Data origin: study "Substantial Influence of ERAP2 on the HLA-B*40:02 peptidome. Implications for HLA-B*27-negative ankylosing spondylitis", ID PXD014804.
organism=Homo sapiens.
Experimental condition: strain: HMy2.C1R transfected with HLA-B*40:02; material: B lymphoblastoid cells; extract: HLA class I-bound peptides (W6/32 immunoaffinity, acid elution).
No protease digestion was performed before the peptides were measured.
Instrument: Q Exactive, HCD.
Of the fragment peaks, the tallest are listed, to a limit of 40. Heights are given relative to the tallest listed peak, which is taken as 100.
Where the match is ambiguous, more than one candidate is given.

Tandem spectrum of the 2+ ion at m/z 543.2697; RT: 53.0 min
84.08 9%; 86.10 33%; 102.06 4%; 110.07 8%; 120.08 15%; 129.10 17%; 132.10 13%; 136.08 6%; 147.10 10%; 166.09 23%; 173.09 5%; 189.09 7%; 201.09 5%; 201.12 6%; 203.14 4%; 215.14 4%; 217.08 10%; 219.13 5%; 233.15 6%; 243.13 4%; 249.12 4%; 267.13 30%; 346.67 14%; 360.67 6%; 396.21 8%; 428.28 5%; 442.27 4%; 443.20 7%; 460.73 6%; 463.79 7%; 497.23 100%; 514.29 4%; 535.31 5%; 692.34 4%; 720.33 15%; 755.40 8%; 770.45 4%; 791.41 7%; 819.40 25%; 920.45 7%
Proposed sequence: SETRM(ox)VVTF (confidence 99%)
PTMs: oxidation on M5
Elemental formula: C46H76N12O16S
Monoisotopic mass: 1084.5223 Da
Mass error: +2.3 ppm
Matched intensity: 37%
Neutral mass: 1084.525 Da
Order not shown by the fragments: S1-E2, T3-V6
Annotated peaks: y1 (166.09), y2 (267.13), b2 (217.08), b6 (720.33), b6²⁺ (360.67), b7 (819.40), b8 (920.45), b8²⁺ (460.73), y2-H2O (249.12), b7-CH4SO (755.40), a2 (189.09), a6 (692.34), a7 (791.41), imm(E) (102.06), imm(F) (120.08)